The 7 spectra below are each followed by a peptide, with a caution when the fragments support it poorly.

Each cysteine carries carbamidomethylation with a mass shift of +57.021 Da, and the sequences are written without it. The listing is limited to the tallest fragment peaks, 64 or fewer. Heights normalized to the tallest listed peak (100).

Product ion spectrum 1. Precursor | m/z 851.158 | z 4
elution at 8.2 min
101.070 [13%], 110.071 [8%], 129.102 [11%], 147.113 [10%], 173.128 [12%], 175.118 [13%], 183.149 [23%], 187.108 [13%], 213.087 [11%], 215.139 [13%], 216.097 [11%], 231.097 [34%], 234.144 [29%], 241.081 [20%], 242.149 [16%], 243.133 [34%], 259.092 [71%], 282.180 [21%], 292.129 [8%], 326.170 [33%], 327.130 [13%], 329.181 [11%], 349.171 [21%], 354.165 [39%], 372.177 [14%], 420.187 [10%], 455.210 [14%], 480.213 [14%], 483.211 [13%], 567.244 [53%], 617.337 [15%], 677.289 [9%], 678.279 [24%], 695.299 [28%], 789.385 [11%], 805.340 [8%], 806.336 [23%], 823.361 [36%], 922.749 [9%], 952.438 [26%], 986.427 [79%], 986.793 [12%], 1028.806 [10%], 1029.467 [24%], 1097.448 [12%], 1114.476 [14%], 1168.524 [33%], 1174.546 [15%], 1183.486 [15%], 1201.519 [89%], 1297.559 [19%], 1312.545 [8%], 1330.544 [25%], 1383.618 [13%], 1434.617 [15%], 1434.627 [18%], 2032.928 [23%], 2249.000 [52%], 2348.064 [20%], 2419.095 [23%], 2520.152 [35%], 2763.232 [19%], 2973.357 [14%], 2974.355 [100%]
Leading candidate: VSIQPLDETAVTDKENNLHESEYGDQEGKR
Assignment confidence: 0.90
Mods: none
Assignments:
101.070	imm Q
110.071	imm H
175.118	y_1
187.108	b_2
282.180	b_3-18
326.170	int. PLD
329.181	int. SIQ
455.210	int. PLDE
617.337	y_5
789.385	y_7
952.438	y_8
1168.524	y_10
1174.546	y_20^2
1297.559	y_11
1434.627	y_12
2032.928	y_17
2249.000	y_19
2348.064	y_20
2419.095	y_21
2520.152	y_22
2974.355	y_26

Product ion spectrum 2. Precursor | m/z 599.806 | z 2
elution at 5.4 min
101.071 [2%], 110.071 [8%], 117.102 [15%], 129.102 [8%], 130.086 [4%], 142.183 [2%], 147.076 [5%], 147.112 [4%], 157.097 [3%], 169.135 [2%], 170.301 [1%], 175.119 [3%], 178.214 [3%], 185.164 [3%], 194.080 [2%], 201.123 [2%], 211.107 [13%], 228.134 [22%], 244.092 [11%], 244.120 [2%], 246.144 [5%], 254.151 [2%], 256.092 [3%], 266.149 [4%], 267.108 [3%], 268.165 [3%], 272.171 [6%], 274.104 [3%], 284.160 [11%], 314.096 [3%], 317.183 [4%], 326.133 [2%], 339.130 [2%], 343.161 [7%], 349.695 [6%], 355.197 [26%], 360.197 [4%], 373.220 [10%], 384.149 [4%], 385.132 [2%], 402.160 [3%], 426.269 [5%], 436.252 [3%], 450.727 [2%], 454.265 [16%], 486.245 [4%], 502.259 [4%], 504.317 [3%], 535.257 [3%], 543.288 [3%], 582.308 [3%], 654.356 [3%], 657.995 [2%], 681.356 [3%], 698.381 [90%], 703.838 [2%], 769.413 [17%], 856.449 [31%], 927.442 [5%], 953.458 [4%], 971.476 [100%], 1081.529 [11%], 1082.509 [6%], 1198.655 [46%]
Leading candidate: VQDSAPVETPR
Assignment confidence: 0.99
Mods: none
Assignments:
101.071	imm Q
175.119	y_1
211.107	b_2-17
228.134	b_2
244.092	int. QD
256.092	int. DSA-18
268.165	int. APV
272.171	y_2
274.104	int. DSA
326.133	b_3-17
343.161	b_3
349.695	y_6^2
355.197	int. SAPV
373.220	y_3
402.160	int. QDSA
486.245	y_9^2
502.259	y_4
681.356	y_6-17
698.381	y_6
769.413	y_7
856.449	y_8
927.442	b_9
953.458	y_9-18
971.476	y_9
1081.529	y_10-18
1082.509	y_10-17

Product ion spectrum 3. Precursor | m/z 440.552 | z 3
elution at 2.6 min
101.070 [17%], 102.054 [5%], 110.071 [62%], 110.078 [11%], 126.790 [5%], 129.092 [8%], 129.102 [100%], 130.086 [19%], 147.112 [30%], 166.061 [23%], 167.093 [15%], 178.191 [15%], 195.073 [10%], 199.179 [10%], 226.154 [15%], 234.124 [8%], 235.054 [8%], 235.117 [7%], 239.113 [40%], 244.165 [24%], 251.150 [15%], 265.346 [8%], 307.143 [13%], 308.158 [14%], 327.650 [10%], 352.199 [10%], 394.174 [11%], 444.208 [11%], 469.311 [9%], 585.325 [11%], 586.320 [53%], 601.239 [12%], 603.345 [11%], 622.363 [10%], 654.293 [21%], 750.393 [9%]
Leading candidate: LHTGEKPYSCK
Assignment confidence: 0.80
Runners-up: IHTGEKPYSCK (prob. 0.20)
Assignments for the first candidate:
102.054	imm E
110.071	imm H
129.102	y_1-18
130.086	y_1-17
147.112	y_1
251.150	b_2
307.143	y_2
327.650	y_5^2
352.199	b_3
394.174	y_3
654.293	y_5

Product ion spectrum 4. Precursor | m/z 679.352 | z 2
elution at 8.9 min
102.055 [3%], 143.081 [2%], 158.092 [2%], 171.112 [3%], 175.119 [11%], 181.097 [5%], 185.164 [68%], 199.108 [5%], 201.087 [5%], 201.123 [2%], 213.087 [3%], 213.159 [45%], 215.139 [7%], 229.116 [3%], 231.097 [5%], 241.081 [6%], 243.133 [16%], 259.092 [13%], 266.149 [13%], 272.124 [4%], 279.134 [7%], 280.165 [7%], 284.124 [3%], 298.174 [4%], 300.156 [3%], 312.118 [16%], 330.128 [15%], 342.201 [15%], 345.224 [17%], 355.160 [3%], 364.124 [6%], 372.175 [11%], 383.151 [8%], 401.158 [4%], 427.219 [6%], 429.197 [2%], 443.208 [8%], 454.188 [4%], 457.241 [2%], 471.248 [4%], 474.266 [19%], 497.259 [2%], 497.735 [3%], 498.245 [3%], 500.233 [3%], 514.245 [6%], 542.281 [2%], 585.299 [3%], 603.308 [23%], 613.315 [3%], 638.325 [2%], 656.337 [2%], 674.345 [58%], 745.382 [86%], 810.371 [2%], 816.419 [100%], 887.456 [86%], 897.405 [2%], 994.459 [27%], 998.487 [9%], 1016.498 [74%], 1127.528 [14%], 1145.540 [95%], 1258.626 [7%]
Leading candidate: VLEEAAAAEEGLR
Assignment confidence: 0.99
Mods: none
Assignments:
102.055	imm E
143.081	int. AA
158.092	y_1-17
171.112	int. GL
175.119	y_1
185.164	a_2
201.087	int. EA
213.159	b_2
215.139	int. LE-28
231.097	int. EE-28
241.081	int. EE-18
243.133	int. LE
259.092	int. EE
272.124	int. EAA
300.156	int. EGL
312.118	int. EEA-18
330.128	int. EEA
342.201	b_3
345.224	y_3
372.175	int. LEE
429.197	int. EEGL
457.241	y_4-17
471.248	b_4
474.266	y_4
542.281	b_5
585.299	y_5-18
603.308	y_5
613.315	b_6
656.337	y_6-18
674.345	y_6
745.382	y_7
816.419	y_8
887.456	y_9
998.487	y_10-18
1016.498	y_10
1127.528	y_11-18
1145.540	y_11
1258.626	y_12

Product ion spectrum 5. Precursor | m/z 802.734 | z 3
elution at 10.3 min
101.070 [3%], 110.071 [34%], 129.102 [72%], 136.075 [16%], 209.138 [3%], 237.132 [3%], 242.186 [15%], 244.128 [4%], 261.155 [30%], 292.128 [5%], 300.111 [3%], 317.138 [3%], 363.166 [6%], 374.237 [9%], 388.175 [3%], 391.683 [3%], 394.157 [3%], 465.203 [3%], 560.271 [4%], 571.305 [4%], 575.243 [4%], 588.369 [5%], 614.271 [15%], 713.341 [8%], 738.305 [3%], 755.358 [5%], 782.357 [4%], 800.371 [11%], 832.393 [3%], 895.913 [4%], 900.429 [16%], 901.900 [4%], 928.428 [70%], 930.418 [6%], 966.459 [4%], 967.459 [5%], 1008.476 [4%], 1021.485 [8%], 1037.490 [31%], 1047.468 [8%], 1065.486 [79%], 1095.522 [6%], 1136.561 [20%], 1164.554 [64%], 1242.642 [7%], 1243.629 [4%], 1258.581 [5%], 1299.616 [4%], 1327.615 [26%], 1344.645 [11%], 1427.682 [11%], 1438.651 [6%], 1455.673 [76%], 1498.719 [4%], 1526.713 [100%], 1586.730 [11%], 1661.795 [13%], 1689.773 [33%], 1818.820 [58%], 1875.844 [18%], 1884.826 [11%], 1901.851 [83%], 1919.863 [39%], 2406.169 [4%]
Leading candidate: CRAPEVSQHVYQAYETILKN
Assignment confidence: 0.99
Mods: only the fixed ones
Assignments:
101.070	imm Q
110.071	imm H
136.075	imm Y
209.138	int. HV-28
237.132	int. HV
242.186	int. LK
244.128	y_2-17
261.155	y_2
292.128	int. YQ
300.111	b_2-17
317.138	b_2
363.166	int. YQA
374.237	y_3
388.175	b_3
391.683	b_7-18^2
394.157	int. YET
588.369	y_5
614.271	b_5
713.341	b_6
782.357	b_7-18
800.371	b_7
900.429	a_8
928.428	b_8
1037.490	a_9
1047.468	b_9-18
1065.486	b_9
1136.561	a_10
1164.554	b_10
1242.642	y_10
1299.616	a_11
1327.615	b_11
1427.682	a_12
1438.651	b_12-17
1455.673	b_12
1498.719	a_13
1526.713	b_13
1689.773	b_14
1818.820	b_15
1901.851	b_16-18
1919.863	b_16
2406.169	precursor

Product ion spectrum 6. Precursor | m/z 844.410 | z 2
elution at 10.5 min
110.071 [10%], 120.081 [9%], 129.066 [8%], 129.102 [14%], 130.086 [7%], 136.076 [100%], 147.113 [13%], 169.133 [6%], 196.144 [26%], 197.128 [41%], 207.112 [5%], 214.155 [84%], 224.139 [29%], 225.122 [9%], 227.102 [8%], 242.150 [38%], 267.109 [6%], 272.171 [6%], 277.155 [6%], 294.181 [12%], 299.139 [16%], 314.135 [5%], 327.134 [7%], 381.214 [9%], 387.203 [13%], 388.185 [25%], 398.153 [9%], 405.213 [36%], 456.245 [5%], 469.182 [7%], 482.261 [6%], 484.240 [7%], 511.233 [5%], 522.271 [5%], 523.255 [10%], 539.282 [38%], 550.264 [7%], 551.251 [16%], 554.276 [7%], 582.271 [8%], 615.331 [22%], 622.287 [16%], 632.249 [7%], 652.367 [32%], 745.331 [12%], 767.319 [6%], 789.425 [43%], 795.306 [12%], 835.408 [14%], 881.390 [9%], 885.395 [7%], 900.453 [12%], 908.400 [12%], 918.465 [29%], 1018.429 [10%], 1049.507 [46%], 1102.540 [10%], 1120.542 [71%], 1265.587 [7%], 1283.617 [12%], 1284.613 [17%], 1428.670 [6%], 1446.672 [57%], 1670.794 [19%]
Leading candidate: QLYYAMEHLGTSFK
Assignment confidence: 0.99
Mods: none
Assignments:
110.071	imm H
120.081	imm F
129.102	y_1-18
130.086	y_1-17
136.076	imm Y
147.113	y_1
214.155	a_2
224.139	b_2-18
225.122	b_2-17
242.150	b_2
267.109	int. EH
277.155	y_2-17
294.181	y_2
299.139	int. YY-28
327.134	int. YY
381.214	y_3
387.203	b_3-18
388.185	b_3-17
405.213	b_3
469.182	int. AMEH
482.261	y_4
511.233	int. MEHL
539.282	y_5
550.264	b_4-18
551.251	b_4-17
622.287	b_5-17
652.367	y_6
789.425	y_7
835.408	precursor-18^2
881.390	b_7-18
900.453	y_8-18
918.465	y_8
1049.507	y_9
1102.540	y_10-18
1120.542	y_10
1265.587	y_11-18
1283.617	y_11
1284.613	y_11+i
1428.670	y_12-18
1446.672	y_12

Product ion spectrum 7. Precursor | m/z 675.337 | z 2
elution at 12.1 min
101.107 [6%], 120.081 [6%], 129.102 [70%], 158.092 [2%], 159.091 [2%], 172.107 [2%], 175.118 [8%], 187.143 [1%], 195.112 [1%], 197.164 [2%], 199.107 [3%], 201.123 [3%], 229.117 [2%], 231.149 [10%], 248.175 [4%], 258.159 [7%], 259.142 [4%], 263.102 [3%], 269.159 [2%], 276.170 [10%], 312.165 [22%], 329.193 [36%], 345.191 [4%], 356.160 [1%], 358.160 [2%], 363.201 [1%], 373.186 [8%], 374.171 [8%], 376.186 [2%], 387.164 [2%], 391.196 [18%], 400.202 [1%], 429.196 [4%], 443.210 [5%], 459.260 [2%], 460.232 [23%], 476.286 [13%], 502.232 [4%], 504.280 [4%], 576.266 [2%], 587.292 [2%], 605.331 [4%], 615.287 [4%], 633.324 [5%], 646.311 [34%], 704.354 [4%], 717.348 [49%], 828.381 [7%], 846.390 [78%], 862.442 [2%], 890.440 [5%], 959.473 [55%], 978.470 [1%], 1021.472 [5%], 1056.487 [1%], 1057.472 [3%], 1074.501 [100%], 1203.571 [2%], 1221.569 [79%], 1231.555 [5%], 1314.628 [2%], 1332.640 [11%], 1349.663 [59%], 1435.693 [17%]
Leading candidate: KFDIEAWMPGR
Assignment confidence: 0.99
Mods: none
Assignments:
101.107	a_1
120.081	imm F
158.092	y_1-17
159.091	imm W
175.118	y_1
201.123	int. DI-28
229.117	int. DI
248.175	a_2
258.159	b_2-18
259.142	b_2-17
263.102	int. FD
276.170	b_2
312.165	y_3-17
329.193	y_3
358.160	int. DIE
363.201	a_3
373.186	b_3-18
374.171	b_3-17
376.186	int. FDI
387.164	int. EAW
391.196	b_3
429.196	int. DIEA
443.210	y_4-17
460.232	y_4
476.286	a_4
504.280	b_4
605.331	a_5
633.324	b_5
646.311	y_5
704.354	b_6
717.348	y_6
828.381	y_7-18
846.390	y_7
862.442	a_7
890.440	b_7
959.473	y_8
1021.472	b_8
1056.487	y_9-18
1057.472	y_9-17
1074.501	y_9
1221.569	y_10
1349.663	precursor

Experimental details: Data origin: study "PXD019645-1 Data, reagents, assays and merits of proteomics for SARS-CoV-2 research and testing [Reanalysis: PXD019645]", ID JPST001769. The peptides come from proteins digested with trypsin. Mass spectrometer: Orbitrap Fusion Lumos.